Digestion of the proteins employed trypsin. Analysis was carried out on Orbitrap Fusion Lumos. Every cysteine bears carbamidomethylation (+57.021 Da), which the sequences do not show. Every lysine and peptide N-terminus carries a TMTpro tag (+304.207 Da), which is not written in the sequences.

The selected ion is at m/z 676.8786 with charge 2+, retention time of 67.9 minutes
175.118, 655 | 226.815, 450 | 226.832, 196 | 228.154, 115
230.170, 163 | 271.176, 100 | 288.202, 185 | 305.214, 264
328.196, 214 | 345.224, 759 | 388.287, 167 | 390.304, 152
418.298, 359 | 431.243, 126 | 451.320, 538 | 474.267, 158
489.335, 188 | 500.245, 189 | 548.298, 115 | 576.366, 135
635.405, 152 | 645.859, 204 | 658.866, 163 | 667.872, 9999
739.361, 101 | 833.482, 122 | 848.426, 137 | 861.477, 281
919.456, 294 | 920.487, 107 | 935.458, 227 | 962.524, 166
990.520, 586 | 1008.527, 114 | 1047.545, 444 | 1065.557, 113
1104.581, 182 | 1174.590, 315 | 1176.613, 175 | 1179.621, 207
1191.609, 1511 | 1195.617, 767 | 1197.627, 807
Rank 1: LASTW[Oxidation]EGIR, probability 0.75; something else, probability 0.25
Annotated peaks: 175.118 y1, 288.202 y2, 345.224 y3, 474.267 y4, 935.458 y8, 418.298 b1, 489.335 b2, 576.366 b3, 1008.527 b6, 1065.557 b7, 271.176 y2-NH3, 328.196 y3-NH3, 861.477 b5-H2O, 990.520 b6-H2O, 1047.545 b7-H2O, 390.304 a1, 667.872 precursor-H2O++, 305.214 intact tag